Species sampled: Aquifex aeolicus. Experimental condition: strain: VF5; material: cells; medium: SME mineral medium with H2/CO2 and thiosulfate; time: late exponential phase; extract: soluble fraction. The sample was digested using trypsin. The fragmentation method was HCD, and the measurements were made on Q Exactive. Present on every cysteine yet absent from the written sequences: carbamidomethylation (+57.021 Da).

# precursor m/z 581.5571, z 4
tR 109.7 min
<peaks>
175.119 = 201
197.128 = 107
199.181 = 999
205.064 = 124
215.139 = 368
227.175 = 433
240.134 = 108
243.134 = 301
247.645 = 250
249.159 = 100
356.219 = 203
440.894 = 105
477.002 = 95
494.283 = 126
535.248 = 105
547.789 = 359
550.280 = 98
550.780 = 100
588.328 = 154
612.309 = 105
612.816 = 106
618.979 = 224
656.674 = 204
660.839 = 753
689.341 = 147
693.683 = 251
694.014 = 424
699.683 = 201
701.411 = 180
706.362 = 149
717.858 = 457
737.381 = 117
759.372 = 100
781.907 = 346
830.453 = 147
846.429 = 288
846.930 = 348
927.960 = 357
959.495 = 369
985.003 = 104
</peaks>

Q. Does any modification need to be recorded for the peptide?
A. Negative.

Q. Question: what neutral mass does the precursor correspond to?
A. 2322.199 Da. Working: subtract the proton mass 1.00728 from the m/z, then multiply by 4.

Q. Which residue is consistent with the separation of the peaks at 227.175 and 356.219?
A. The residue mass of glutamate (E) is 129.043, which matches the gap of 129.044.

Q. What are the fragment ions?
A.
  175.119 y1
  494.283 y3
  247.645 y3 2+
  706.362 y5
  547.789 y8 2+
  612.309 y9 2+
  660.839 y10 2+
  440.894 y10 3+
  717.858 y11 2+
  781.907 y12 2+
  846.429 y13 2+
  927.960 y14 2+
  618.979 y14 3+
  656.674 y15 3+
  699.683 y16 3+
  737.381 y17 3+
  227.175 b2
  356.219 b3
  689.341 y5-NH3
  199.181 a2
  215.139 internal LE-CO
  243.134 internal LE
  535.248 internal YEKN
  612.816 y9 2+ iso1
  846.930 y13 2+ iso1

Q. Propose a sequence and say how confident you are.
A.
1. LLELYEKNPEFIQPDYRR (0.99)
Probably co-isolated: GM(ox)EELNLWR (2+), giving b2 205.064, y4 588.328, y5 701.411, y6 830.453, y7 959.495